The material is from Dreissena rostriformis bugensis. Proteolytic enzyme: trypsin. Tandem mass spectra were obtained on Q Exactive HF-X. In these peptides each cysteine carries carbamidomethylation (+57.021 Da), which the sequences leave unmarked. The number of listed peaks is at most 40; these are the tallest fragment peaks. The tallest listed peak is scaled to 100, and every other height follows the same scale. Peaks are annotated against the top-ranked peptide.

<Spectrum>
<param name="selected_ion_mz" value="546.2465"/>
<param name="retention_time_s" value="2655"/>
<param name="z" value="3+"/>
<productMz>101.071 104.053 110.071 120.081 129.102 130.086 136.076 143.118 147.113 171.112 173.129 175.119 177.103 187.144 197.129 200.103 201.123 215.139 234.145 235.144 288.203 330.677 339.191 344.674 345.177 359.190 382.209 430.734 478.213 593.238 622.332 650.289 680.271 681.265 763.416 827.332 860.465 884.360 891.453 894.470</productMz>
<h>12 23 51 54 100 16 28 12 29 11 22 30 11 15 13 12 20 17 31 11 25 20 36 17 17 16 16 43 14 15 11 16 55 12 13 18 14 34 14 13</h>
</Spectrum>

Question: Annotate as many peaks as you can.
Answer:
147.113: y1
234.145: y2
478.213: y4
593.238: y5
680.271: y6
827.332: y7
884.360: y8
622.332: b5
129.102: y1-H2O
130.086: y1-NH3
345.177: y3-H2O
104.053: imm M
110.071: imm H
120.081: imm F

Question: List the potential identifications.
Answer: HKLENMGFSDDESK
Chance of being right: 0.99